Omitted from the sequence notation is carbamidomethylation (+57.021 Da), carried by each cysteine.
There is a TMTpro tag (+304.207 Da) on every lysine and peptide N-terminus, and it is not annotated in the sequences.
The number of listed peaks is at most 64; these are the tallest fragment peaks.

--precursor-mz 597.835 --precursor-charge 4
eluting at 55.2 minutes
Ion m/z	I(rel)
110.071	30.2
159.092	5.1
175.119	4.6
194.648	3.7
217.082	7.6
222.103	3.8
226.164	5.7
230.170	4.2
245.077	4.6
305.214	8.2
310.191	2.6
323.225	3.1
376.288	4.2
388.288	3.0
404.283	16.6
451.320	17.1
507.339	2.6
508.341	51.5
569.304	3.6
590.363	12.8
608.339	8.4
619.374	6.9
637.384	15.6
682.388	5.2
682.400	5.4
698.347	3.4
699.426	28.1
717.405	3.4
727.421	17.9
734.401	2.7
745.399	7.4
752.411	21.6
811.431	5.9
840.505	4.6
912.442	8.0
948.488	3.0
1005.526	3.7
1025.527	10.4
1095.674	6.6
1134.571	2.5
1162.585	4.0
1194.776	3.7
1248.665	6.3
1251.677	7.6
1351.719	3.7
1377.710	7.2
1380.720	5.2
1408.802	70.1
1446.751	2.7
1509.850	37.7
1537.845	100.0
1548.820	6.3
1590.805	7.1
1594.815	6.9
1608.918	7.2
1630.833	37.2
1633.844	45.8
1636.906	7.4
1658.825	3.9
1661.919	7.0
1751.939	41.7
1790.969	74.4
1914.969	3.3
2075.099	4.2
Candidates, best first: {"VWHLVRPTDEVDEGK": "very strong, 99%"}
Modifications: only the fixed ones
Share of listed intensity explained: 62%
Bonds covered: 11 of 14
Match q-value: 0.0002
Protein match: Plexin-B2 (Plxnb2, A6K7K6)
Neutral mass: 2387.311 Da
Peak labels: 451.320 y1, 226.164 y1^2+, 508.341 y2, 637.384 y3, 752.411 y4, 1548.820 y11, 404.283 b1, 590.363 b2, 727.421 b3, 840.505 b4, 1095.674 b6, 1408.802 b9, 1537.845 b10, 1636.906 b11, 1751.939 b12, 619.374 y3-H2O, 310.191 y3-H2O^2+, 734.401 y4-H2O, 376.288 a1, 699.426 a3, 1509.850 a10, 1608.918 a11, 217.082 internal TD, 245.077 internal DE, 110.071 imm. H, 159.092 imm. W, 305.214 whole tag

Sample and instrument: Taxon: Rattus norvegicus. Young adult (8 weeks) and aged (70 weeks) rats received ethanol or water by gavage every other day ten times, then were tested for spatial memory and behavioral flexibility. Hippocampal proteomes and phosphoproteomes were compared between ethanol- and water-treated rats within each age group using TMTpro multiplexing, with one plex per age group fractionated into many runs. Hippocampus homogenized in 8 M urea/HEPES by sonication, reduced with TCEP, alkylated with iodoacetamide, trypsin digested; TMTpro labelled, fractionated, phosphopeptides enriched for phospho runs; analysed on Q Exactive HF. Sample conditions: material: hippocampus; time: aged (70 weeks old at start); tmt mix: ethanol gavage and water gavage rats; fraction: 8. Proteins were digested with trypsin. Spectra were acquired on Q Exactive HF.